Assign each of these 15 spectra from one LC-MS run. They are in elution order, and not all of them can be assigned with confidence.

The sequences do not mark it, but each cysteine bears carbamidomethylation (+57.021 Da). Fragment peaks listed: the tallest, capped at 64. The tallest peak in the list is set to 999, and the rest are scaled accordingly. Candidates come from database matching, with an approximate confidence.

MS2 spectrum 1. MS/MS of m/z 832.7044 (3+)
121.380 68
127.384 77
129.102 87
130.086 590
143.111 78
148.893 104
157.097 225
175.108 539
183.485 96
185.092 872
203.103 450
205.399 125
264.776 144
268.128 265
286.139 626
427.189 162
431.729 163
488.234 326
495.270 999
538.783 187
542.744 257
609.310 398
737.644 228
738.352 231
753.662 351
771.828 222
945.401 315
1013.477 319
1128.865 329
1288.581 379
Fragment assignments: 495.270 = y4+; 609.310 = y5+; 738.352 = y6+; 1013.477 = y9+; 1288.581 = y12+; 945.401 = y18++; 203.103 = b2+; 129.102 = y1-H2O+; 130.086 = y1-NH3+; 771.828 = y15-NH3++; 185.092 = b2-H2O+; 286.139 = b3-H2O+; 488.234 = b5-H2O+; 175.108 = a2+
Sequences that fit:
  TTTTTTTNDAEASTSTSSENPNHK, 0.90
Elemental formula: C97H158N30O47
Monoisotopic mass: 2495.0896 Da
Mass error: +0.7 ppm
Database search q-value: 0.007

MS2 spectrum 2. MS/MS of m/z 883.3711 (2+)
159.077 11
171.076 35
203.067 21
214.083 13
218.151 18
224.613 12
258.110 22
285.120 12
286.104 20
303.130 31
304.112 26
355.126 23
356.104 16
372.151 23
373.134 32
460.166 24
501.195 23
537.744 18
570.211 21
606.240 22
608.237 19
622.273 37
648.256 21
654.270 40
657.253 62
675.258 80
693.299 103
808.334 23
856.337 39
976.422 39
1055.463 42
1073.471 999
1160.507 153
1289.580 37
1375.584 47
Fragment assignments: 218.151 = y2+; 622.273 = y6+; 693.299 = y7+; 808.334 = y8+; 976.422 = y10+; 1073.471 = y11+; 1160.507 = y12+; 1375.584 = y15+; 203.067 = b2+; 304.112 = b3+; 606.240 = b7+; 1055.463 = y11-H2O+; 286.104 = b3-H2O+; 373.134 = b4-H2O+; 460.166 = b5-H2O+; 675.258 = b8-H2O+; 159.077 = internal AS; 258.110 = internal ADA; 303.130 = internal SSGA
Sequences that fit:
  SN[Deamidated]TSSGASPPADASDSDAK, 0.95
Elemental formula: C68H108N20O35
Monoisotopic mass: 1764.7286 Da
Mass error: -0.5 ppm
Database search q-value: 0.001

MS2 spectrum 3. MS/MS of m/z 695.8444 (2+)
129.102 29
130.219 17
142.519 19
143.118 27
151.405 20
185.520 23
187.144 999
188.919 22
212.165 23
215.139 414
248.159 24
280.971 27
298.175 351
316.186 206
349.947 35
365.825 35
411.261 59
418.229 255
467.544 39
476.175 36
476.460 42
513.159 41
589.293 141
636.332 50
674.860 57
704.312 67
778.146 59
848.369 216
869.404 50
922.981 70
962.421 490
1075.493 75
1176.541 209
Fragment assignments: 418.229 = y4+; 589.293 = y6+; 704.312 = y7+; 848.369 = y9+; 962.421 = y10+; 1075.493 = y11+; 1176.541 = y12+; 215.139 = b2+; 316.186 = b3+; 129.102 = y1-H2O+; 298.175 = b3-H2O+; 411.261 = b4-H2O+; 187.144 = a2+
Sequences that fit:
  TITINGSN[Deamidated]GNPSSK, 0.98
Elemental formula: C56H95N17O24
Monoisotopic mass: 1389.6736 Da
Mass error: +0.5 ppm
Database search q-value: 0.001

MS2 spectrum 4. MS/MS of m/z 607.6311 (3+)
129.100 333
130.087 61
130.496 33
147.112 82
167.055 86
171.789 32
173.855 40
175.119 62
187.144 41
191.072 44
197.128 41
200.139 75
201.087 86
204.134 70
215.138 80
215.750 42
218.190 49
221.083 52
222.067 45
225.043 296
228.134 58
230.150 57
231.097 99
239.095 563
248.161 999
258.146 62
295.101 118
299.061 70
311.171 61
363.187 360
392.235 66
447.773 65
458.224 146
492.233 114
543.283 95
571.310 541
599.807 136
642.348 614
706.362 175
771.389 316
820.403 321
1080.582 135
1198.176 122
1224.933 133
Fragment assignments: 147.112 = y1+; 248.161 = y2+; 363.187 = y3+; 492.233 = y4+; 706.362 = y6+; 820.403 = y7+; 258.146 = b2+; 458.224 = b4+; 571.310 = b5+; 642.348 = b6+; 771.389 = b7+; 130.087 = y1-NH3+; 311.171 = b3-H2O+; 230.150 = a2+; 187.144 = internal TL-CO; 197.128 = internal TL-H2O; 201.087 = internal EA; 215.138 = internal TL; 231.097 = internal ET
Sequences that fit:
  KEAEIAETENTLEN[Deamidated]TK, 0.99
Elemental formula: C75H125N19O33
Monoisotopic mass: 1819.8687 Da
Mass error: +1.5 ppm
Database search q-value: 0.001

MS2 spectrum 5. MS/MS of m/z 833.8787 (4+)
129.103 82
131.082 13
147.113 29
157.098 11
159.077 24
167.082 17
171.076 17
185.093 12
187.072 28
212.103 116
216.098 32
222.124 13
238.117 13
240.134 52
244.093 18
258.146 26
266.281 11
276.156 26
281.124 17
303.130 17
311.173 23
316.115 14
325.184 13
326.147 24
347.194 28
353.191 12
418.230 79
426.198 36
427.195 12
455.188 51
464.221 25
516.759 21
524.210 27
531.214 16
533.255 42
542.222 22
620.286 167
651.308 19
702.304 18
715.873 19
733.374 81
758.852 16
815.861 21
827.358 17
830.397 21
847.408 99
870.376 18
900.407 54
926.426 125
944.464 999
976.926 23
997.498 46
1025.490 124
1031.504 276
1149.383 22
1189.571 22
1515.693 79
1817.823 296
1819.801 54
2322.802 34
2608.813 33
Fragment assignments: 147.113 = y1+; 276.156 = y2+; 347.194 = y3+; 418.230 = y4+; 533.255 = y5+; 620.286 = y6+; 733.374 = y7+; 847.408 = y8+; 944.464 = y9+; 1031.504 = y10+; 1189.571 = y12+; 1817.823 = y19+; 187.072 = b2+; 316.115 = b3+; 926.426 = b9+; 1025.490 = b10+; 1515.693 = b15+; 129.103 = y1-H2O+; 258.146 = y2-H2O+; 830.397 = y8-NH3+; 464.221 = y9-NH3++; 900.407 = y19-H2O++; 426.198 = b4-H2O+; 976.926 = b20-NH3++; 159.077 = a2+; 997.498 = a10+; 157.098 = internal GV; 167.082 = internal SP-H2O; 185.093 = internal SP; 212.103 = internal PN; 216.098 = internal NT; 244.093 = internal NE; 303.130 = internal TSN; 311.173 = internal PNV; 326.147 = internal PGGN; 455.188 = internal PGGNE; 542.222 = internal PGGNES
Sequences that fit:
  GEEKPNVDGVSTSNTPGGNESSSASPNLSDAAEK, 0.90
Elemental formula: C133H214N40O60
Monoisotopic mass: 3331.4924 Da
Mass error: -2.0 ppm
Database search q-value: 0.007

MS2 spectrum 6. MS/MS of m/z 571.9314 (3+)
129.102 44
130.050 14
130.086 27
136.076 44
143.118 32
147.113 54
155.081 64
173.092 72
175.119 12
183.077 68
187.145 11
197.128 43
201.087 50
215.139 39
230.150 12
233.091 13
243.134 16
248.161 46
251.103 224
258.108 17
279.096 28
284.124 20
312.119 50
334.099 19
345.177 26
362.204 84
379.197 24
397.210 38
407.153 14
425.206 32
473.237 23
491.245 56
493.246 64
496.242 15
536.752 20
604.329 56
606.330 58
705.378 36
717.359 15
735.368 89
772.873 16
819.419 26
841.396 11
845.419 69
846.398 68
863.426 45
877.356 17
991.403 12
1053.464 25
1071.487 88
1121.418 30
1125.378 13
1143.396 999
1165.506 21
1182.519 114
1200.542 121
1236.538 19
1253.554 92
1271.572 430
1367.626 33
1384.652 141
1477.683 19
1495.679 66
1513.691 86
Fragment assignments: 147.113 = y1+; 248.161 = y2+; 362.204 = y3+; 491.245 = y4+; 604.329 = y5+; 705.378 = y6+; 819.419 = y7+; 1071.487 = y9+; 1200.542 = y10+; 1271.572 = y11+; 1384.652 = y12+; 1513.691 = y13+; 201.087 = b2+; 129.102 = y1-H2O+; 130.086 = y1-NH3+; 230.150 = y2-H2O+; 345.177 = y3-NH3+; 473.237 = y4-H2O+; 1182.519 = y10-H2O+; 1253.554 = y11-H2O+; 1367.626 = y12-NH3+; 1495.679 = y13-H2O+; 183.077 = b2-H2O+; 312.119 = b3-H2O+; 425.206 = b4-H2O+; 496.242 = b5-H2O+; 877.356 = b8-H2O+; 991.403 = b9-H2O+; 173.092 = a2+; 187.145 = internal TL-CO; 197.128 = internal TL-H2O; 215.139 = internal TL; 243.134 = internal EI
Sequences that fit:
  EAEIAETENTLENTK plus a sodium ion in place of a proton (+21.982 Da), site not determined, 0.90

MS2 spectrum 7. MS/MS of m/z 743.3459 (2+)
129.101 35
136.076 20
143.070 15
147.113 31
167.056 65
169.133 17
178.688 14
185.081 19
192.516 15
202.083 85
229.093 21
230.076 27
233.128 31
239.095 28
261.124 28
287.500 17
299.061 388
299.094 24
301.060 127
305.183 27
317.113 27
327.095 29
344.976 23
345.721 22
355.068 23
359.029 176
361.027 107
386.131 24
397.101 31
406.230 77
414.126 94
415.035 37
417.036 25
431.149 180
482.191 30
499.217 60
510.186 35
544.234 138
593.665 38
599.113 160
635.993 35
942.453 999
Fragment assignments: 147.113 = y1+; 305.183 = y3+; 406.230 = y4+; 942.453 = y8+; 202.083 = b2+; 317.113 = b3+; 431.149 = b4+; 544.234 = b5+; 129.101 = y1-H2O+; 299.094 = b3-H2O+; 414.126 = b4-NH3+; 230.076 = internal NN[Deamidated]; 233.128 = internal PY-CO; 261.124 = internal PY; 136.076 = Y immonium
Sequences that fit:
  SNN[Deamidated]NIPYFETSAK, 0.75
  SNNN[Deamidated]IPYFETSAK, 0.15
  SN[Deamidated]NNIPYFETSAK, 0.05

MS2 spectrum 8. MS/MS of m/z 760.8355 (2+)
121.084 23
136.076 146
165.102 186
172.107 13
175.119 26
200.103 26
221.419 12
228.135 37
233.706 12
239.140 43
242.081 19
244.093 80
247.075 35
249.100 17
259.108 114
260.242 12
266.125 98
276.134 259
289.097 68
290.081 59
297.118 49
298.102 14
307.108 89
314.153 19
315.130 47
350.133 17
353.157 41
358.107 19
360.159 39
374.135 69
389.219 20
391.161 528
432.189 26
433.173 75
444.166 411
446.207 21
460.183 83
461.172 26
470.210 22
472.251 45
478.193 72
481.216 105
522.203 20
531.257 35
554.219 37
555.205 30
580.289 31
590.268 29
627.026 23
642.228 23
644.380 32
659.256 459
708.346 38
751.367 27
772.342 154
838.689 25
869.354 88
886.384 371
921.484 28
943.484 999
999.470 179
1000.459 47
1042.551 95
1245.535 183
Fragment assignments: 307.108 = y2+; 444.166 = y3+; 659.256 = y5+; 772.342 = y6+; 886.384 = y7+; 999.470 = y8+; 1245.535 = y10+; 276.134 = b2+; 391.161 = b3+; 522.203 = b4+; 289.097 = y2-H2O+; 290.081 = y2-NH3+; 642.228 = y5-NH3+; 869.354 = y7-NH3+; 259.108 = b2-NH3+; 374.135 = b3-NH3+; 228.135 = internal LN; 244.093 = internal QD; 247.075 = internal DM; 266.125 = internal QH; 353.157 = internal SQH; 360.159 = internal DML; 481.216 = internal SQHQ
Sequences that fit:
  FQDMLNISQHQC, 0.99
Elemental formula: C63H97N19O21S2
Monoisotopic mass: 1519.6548 Da
Mass error: +1.1 ppm
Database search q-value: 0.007

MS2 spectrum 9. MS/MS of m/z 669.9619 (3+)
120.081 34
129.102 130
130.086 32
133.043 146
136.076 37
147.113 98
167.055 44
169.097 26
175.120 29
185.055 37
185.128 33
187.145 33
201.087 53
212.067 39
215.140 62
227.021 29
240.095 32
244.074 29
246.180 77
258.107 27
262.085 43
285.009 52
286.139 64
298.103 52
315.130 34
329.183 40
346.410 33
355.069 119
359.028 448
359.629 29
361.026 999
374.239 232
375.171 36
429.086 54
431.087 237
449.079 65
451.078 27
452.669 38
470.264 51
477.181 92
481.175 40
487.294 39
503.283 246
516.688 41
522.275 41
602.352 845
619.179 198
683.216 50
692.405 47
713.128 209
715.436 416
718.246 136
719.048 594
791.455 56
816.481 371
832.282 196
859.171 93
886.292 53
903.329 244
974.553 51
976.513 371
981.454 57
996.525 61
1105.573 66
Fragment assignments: 147.113 = y1+; 246.180 = y2+; 374.239 = y4+; 503.283 = y5+; 602.352 = y6+; 715.436 = y7+; 816.481 = y8+; 976.513 = y9+; 619.179 = b6+; 718.246 = b7+; 832.282 = b8+; 903.329 = b9+; 129.102 = y1-H2O+; 130.086 = y1-NH3+; 212.067 = b2-H2O+; 886.292 = b9-NH3+; 187.145 = internal TI-CO; 201.087 = internal AE; 215.140 = internal TI; 244.074 = internal CT-H2O; 258.107 = internal EGA; 262.085 = internal CT; 286.139 = internal VEG; 315.130 = internal NAE; 375.171 = internal CTI; 133.043 = C(cam) immonium
Sequences that fit:
  NN[Deamidated]GGCDVNAECTIVEGAVK, 0.75
  N[Deamidated]NGGCDVNAECTIVEGAVK, 0.20

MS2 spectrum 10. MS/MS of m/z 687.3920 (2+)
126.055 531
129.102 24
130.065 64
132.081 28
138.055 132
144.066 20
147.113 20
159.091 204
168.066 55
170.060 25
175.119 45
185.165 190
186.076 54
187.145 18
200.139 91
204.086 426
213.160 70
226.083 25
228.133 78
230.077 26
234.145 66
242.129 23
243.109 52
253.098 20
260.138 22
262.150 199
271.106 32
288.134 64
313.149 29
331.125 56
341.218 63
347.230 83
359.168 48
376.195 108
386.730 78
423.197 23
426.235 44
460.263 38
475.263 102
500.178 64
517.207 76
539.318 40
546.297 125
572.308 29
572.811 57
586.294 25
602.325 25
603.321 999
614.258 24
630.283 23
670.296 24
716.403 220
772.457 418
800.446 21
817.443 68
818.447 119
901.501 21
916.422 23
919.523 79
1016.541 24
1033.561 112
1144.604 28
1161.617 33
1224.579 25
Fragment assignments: 147.113 = y1+; 234.145 = y2+; 347.230 = y3+; 772.457 = y7+; 386.730 = y7++; 919.523 = y8+; 460.263 = y8++; 1033.561 = y9+; 1161.617 = y10+; 213.160 = b2+; 341.218 = b3+; 602.325 = b5+; 129.102 = y1-H2O+; 901.501 = y8-H2O+; 1016.541 = y9-NH3+; 1144.604 = y10-NH3+; 572.308 = y10-H2O++; 572.811 = y10-NH3++; 185.165 = a2+; 313.149 = internal PNT; 359.168 = internal NFP; 426.235 = internal PNTI; 539.318 = internal PNTII
Sequences that fit:
  LVQNFPNTIISK, 0.99
Elemental formula: C63H104N16O18
Monoisotopic mass: 1372.7715 Da
Mass error: -1.5 ppm

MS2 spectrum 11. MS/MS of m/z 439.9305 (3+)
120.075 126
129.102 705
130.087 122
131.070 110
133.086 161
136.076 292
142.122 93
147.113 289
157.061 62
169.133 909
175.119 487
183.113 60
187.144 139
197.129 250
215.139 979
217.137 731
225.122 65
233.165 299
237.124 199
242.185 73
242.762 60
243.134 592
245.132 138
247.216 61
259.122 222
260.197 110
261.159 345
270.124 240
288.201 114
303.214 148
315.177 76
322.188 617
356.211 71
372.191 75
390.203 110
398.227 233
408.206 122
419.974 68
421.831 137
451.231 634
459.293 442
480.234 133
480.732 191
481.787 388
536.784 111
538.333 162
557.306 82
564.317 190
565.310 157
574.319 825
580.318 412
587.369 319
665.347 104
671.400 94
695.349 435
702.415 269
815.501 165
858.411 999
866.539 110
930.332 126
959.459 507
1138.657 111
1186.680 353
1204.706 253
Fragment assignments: 147.113 = y1+; 260.197 = y2+; 459.293 = y4+; 574.319 = y5+; 702.415 = y6+; 815.501 = y7+; 481.787 = y8++; 538.333 = y9++; 243.134 = b2+; 129.102 = y1-H2O+; 130.087 = y1-NH3+; 242.185 = y2-H2O+; 1186.680 = y10-H2O+; 225.122 = b2-H2O+; 215.139 = a2+; 372.191 = internal ELF-H2O; 390.203 = internal ELF
Sequences that fit:
  IELFLKN[Deamidated]AQLK, 0.98
Elemental formula: C62H104N14O17
Monoisotopic mass: 1316.7704 Da
Mass error: -0.5 ppm
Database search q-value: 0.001

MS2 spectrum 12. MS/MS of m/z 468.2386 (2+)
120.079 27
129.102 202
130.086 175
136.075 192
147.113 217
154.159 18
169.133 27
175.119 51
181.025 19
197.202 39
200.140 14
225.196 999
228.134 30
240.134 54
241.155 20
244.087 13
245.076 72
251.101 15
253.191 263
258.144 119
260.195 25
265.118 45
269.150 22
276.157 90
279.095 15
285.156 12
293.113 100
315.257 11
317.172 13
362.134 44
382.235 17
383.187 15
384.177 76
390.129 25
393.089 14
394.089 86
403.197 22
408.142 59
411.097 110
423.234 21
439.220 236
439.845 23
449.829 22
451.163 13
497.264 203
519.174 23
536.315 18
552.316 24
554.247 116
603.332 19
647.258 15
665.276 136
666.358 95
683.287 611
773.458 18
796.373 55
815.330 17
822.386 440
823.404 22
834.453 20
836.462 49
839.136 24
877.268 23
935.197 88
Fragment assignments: 147.113 = y1+; 276.157 = y2+; 439.220 = y3+; 554.247 = y4+; 683.287 = y5+; 796.373 = y6+; 253.191 = b2+; 382.235 = b3+; 497.264 = b4+; 129.102 = y1-H2O+; 130.086 = y1-NH3+; 258.144 = y2-H2O+; 665.276 = y5-H2O+; 225.196 = a2+; 245.076 = internal ED; 251.101 = internal DY-CO; 265.118 = internal YE-CO; 279.095 = internal DY; 293.113 = internal YE; 390.129 = internal EDY-H2O; 408.142 = internal EDY; 136.075 = Y immonium
Sequences that fit:
  [Delta:H(2)C(2)]-LLEDYEK, 0.85
Monoisotopic mass: 934.4648 Da
Mass error: -2.3 ppm
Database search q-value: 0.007

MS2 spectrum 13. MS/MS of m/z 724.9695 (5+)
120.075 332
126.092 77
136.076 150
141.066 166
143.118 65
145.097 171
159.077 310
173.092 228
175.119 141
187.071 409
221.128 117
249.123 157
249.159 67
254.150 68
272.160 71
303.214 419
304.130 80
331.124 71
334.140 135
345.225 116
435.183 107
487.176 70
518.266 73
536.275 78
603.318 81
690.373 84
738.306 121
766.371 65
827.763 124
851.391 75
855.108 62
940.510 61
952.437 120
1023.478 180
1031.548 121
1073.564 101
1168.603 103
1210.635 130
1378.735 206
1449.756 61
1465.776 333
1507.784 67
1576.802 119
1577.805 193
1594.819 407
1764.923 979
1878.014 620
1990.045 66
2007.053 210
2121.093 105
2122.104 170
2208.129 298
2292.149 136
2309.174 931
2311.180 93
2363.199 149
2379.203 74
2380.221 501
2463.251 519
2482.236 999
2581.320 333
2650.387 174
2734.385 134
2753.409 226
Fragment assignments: none made
Sequences that fit: no peptide assigned

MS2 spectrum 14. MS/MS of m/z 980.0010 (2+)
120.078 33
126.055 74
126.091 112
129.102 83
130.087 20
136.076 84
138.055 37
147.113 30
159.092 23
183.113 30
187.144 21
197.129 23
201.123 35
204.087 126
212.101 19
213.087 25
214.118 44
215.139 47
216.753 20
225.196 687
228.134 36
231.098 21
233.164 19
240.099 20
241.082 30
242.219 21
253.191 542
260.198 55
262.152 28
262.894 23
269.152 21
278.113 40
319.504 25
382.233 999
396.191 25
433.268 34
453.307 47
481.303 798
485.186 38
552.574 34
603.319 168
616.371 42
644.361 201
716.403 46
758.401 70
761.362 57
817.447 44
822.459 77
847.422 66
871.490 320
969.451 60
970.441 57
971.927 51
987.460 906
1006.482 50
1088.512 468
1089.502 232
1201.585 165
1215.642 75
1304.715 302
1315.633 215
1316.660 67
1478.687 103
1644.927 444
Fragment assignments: 147.113 = y1+; 260.198 = y2+; 761.362 = y6+; 987.460 = y8+; 1088.512 = y9+; 1201.585 = y10+; 1315.633 = y11+; 1478.687 = y12+; 253.191 = b2+; 382.233 = b3+; 481.303 = b4+; 644.361 = b5+; 758.401 = b6+; 871.490 = b7+; 129.102 = y1-H2O+; 130.087 = y1-NH3+; 969.451 = y8-H2O+; 970.441 = y8-NH3+; 225.196 = a2+; 453.307 = a4+; 616.371 = a5+; 187.144 = internal LT-CO; 197.129 = internal LT-H2O; 215.139 = internal LT; 228.134 = internal NL; 278.113 = internal YN; 485.186 = internal PEEE; 136.076 = Y immonium
Sequences that fit:
  [Delta:H(2)C(2)]-LLEVYNLTPEEENELK, 0.90
Monoisotopic mass: 1957.9884 Da
Mass error: -0.5 ppm
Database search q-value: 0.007

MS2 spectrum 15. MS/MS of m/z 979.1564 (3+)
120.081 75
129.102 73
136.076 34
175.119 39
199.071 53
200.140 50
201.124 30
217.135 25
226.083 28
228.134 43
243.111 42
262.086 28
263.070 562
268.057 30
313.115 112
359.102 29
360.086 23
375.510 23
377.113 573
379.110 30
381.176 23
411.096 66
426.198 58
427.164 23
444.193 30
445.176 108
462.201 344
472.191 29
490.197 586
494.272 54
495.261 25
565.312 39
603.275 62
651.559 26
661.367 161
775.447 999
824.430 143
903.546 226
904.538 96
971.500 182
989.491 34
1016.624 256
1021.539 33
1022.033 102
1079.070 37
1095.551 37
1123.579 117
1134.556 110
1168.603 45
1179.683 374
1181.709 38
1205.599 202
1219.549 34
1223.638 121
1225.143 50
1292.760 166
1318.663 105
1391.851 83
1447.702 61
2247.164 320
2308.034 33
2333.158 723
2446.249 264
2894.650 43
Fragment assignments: 175.119 = y1+; 494.272 = y4+; 565.312 = y5+; 775.447 = y7+; 903.546 = y8+; 1016.624 = y9+; 1179.683 = y10+; 1292.760 = y11+; 1391.851 = y12+; 1021.539 = y17++; 1123.579 = y19++; 2333.158 = y20+; 2446.249 = y21+; 1223.638 = y21++; 263.070 = b2+; 377.113 = b3+; 490.197 = b4+; 603.275 = b5+; 661.367 = y6-NH3+; 199.071 = b2-CH4SO+; 313.115 = b3-CH4SO+; 359.102 = b3-H2O+; 360.086 = b3-NH3+; 426.198 = b4-CH4SO+; 472.191 = b4-H2O+; 462.201 = a4+; 200.140 = internal NI-CO; 201.124 = internal LS; 228.134 = internal NI; 120.081 = F immonium; 136.076 = Y immonium
Sequences that fit:
  M[Oxidation]DNILSGFENEYDVIYLKPLAGVYR, 0.99
Elemental formula: C134H203N31O41S
Monoisotopic mass: 2934.4473 Da
Mass error: +0.0 ppm
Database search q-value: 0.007

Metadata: Sample organism: Plasmodium falciparum 3D7. Sample details: strain: 3D7; material: schizont-stage parasites (saponin-lysed infected erythrocytes); treatment: vehicle (DMSO); time: 11 hours labelling, 34 to 45 hours post-invasion; medium: RPMI 1640 with Albumax II; extract: YnMyr-labelled proteins, neutravidin enriched. Enzymatic digestion was performed using trypsin. What were the spectra measured on? Q Exactive.